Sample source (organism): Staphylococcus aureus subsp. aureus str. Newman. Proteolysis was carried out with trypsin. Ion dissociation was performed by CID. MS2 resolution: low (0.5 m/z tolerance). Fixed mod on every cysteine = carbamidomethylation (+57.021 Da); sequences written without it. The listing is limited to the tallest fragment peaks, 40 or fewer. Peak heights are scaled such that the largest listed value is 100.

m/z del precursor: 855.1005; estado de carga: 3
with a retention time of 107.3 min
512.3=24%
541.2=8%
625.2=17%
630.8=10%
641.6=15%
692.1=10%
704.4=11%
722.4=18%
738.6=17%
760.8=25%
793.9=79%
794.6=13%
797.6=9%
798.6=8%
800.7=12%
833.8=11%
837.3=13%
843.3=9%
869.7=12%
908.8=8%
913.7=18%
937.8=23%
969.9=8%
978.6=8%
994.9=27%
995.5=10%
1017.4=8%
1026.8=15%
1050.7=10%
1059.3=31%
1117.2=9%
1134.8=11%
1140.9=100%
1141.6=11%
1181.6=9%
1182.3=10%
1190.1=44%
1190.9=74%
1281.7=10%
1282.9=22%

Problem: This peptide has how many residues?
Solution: 22 amino acid residues.

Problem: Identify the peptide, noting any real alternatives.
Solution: AIVYENGPHVTTPEWMLLPMHK [99%]

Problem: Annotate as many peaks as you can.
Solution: 512.3 (y4); 692.1 (y11(2+)); 738.6 (y6); 793.9 (y20(3+)); 869.7 (y7); 913.7 (b16(2+)); 937.8 (y16(2+)); 969.9 (b17(2+)); 994.9 (y17(2+)); 1017.4 (b18-H2O(2+)); 1026.8 (b18(2+)); 1059.3 (y18(2+)); 1140.9 (y19(2+) or b20(2+)); 1190.1 (y20(2+)); 1281.7 (y10); 1282.9 (b12)

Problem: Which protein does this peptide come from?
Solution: Aerobic glycerol-3-phosphate dehydrogenase (glpD, Q99UH2), residues 88 to 109.